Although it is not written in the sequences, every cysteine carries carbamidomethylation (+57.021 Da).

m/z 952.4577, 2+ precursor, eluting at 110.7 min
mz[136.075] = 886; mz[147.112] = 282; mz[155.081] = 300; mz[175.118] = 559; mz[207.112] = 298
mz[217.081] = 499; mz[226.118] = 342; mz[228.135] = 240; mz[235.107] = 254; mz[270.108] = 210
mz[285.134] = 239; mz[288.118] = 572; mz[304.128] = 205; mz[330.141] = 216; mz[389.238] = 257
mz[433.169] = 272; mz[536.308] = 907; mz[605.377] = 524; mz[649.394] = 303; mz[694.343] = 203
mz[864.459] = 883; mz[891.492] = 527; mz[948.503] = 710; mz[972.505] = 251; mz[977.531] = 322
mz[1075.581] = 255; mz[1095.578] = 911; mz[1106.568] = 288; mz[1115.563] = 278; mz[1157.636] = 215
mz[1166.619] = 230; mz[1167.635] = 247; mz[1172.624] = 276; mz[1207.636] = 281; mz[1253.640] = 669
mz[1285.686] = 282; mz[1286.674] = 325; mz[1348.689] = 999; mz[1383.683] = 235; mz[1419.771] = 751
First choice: AYSEAESAFGNGALFLEK - 0.99
PTMs: none | Chemical formula: C86H126N20O29 | Matched intensity: 48% | Backbone bonds with an ion: 10 of 17 | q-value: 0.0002 | Source protein: pyruvate carboxylase (MEDL_25754, A0A8S3RTJ0) | Taxon: Mytilus edulis | Neutral mass: 1902.901 Da
Peak assignments: y10+ = 1095.578, y4+ = 536.308, Imm-Y = 136.075, y9+ = 948.503, y12+ = 1253.640, int. SEA = 288.118, y8+ = 891.492, int. SE = 217.081, y5+ = 649.394, a2+ = 207.112, y1+ = 147.112, b4-H2O+ = 433.169, y3+ = 389.238, b2+ = 235.107, y11+ = 1166.619, int. SEA-H2O = 270.108, b3-H2O+ = 304.128

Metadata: Taxon: Mytilus edulis. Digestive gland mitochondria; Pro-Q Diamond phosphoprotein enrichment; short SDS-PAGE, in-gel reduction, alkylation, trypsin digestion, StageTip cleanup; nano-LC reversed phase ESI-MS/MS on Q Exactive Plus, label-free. Conditions of this sample: material: digestive gland mitochondria; extract: phosphoprotein enrichment; treatment: normoxic control. The peptides result from digestion with trypsin.